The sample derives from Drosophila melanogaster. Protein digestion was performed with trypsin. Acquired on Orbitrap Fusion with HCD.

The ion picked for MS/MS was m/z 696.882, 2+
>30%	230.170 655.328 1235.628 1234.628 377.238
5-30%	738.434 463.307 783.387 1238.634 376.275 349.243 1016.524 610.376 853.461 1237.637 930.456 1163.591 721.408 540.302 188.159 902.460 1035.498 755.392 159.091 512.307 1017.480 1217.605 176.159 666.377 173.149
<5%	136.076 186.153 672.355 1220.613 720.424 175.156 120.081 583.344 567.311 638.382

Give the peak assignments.
376.275 → y1
463.307 → y2
610.376 → y3
738.434 → y4
853.461 → y5
1016.524 → y6
377.238 → b1
540.302 → b2
655.328 → b3
783.387 → b4
930.456 → b5
1017.480 → b6
720.424 → y4-H2O
721.408 → y4-NH3
349.243 → a1
512.307 → a2
755.392 → a4
902.460 → a5
120.081 → immonium F
136.076 → immonium Y
230.170 → whole tag

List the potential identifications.
[TMT6plex]-FYDQFSK[TMT6plex]
Reliability: very strong

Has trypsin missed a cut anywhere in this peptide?
Zero.